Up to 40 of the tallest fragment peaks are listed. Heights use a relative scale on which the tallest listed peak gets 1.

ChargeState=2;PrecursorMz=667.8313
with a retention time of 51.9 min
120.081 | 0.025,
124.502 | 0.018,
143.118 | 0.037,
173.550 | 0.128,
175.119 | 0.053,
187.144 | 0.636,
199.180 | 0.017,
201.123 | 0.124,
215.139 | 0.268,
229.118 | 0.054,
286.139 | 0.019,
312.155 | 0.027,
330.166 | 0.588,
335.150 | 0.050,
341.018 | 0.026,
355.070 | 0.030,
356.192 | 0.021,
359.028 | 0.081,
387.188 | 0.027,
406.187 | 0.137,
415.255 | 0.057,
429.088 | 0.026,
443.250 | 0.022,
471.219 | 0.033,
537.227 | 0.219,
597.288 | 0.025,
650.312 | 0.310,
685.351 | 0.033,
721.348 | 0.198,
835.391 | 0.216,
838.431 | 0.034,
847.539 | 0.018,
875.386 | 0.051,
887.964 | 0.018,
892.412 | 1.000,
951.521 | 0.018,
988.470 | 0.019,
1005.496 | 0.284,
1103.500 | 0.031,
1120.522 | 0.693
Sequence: TLDIGNALMAC[Carbamidomethyl]R, 0.99
PTMs: carbamidomethylation on C11
Formula: C54H95N17O18S2
Calculated mass: 1333.6482 Da
Bond coverage: 10 of 11
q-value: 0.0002
Measured neutral mass: 1333.648 Da
Order taken from the database: T1-L2
Peak assignments:
m/z 892.41: y8
m/z 1120.52: y10
m/z 187.14: a2
m/z 330.17: b3
m/z 650.31: y5
m/z 1005.50: y9
m/z 215.14: b2
m/z 537.23: y4
m/z 835.39: y7
m/z 721.35: y6
m/z 406.19: y3
m/z 201.12: int(LD-28)
m/z 415.26: a4
m/z 229.12: int(LD)
m/z 175.12: y1
m/z 875.39: y8-17
m/z 335.15: y2
m/z 685.35: b7
m/z 1103.50: y10-17
m/z 312.16: b3-18
m/z 597.29: b6-17
m/z 443.25: b4
m/z 356.19: int(IGNA)
m/z 988.47: y9-17
m/z 286.14: int(DIG)

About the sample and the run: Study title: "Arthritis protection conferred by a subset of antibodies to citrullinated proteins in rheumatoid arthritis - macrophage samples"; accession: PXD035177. Organism: Mus musculus. Conditions of this sample: material: macrophage protein extract; treatment: LPS stimulation overnight; dose: 500 ng/ml LPS; extract: immunoprecipitation with biotinylated monoclonal antibody. Proteins were proteolysed with trypsin. Fragmentation by HCD; spectra measured on Orbitrap Fusion Lumos.